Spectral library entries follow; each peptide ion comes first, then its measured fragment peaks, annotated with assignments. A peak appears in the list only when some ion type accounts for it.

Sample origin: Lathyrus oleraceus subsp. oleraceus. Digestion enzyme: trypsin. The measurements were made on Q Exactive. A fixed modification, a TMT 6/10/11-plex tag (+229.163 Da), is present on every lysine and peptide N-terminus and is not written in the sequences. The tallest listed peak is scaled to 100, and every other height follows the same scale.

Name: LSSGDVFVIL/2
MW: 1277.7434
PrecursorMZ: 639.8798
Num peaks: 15
120.081 33 F immonium
230.170 7 cleaved tag
245.186 5 y2+
315.259 3 a1+
343.254 7 b1+
430.286 3 b2+
517.320 2 b3+
574.338 3 b4+
671.356 1 b5-H2O+
689.366 100 b5+
760.441 6 a6+
788.435 49 b6+
907.508 11 a7+
935.503 27 b7+
1034.573 2 b8+
Posterior probability: 0.99